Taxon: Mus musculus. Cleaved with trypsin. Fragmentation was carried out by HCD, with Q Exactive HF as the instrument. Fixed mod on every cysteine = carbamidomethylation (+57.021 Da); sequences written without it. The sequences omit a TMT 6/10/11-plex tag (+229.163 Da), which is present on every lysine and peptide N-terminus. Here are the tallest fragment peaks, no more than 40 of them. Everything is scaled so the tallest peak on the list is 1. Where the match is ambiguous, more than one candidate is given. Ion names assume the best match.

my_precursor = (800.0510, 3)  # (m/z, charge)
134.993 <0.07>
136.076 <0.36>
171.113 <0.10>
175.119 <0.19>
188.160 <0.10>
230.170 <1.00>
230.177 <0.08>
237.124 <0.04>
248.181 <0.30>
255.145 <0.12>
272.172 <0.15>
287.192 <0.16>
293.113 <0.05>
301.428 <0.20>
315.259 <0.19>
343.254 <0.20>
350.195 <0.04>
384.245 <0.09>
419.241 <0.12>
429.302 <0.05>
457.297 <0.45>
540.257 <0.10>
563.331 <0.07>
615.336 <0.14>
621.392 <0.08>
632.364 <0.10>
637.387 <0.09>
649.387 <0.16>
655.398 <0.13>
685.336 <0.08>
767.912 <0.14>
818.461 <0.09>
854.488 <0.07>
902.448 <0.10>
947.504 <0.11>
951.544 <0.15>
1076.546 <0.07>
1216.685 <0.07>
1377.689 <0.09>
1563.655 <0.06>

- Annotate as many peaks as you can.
  m/z 175.12: y_1
m/z 272.17: y_2
m/z 419.24: y_3
m/z 632.36: y_5
m/z 540.26: y_9 2+
m/z 343.25: b_1
m/z 457.30: b_2
m/z 655.40: b_4
m/z 818.46: b_5
m/z 947.50: b_6
m/z 1076.55: b_7
m/z 255.15: y_2-NH3
m/z 615.34: y_5-NH3
m/z 902.45: y_8-NH3
m/z 1563.66: y_13-NH3
m/z 637.39: b_4-H2O
m/z 315.26: a_1
m/z 429.30: a_2
m/z 293.11: YE internal
m/z 136.08: imm Y
m/z 230.17: cleaved tag

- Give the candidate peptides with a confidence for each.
  1) LNPTYEEQDCGTEGRFPR (prob. 99%)
Likely co-fragmented peptide: GPPPAPPPPPPPPR (2+), giving b_2 384.25, y_5 563.33, b_5 649.39, y_8 854.49, y_9 951.54, y_12 1216.69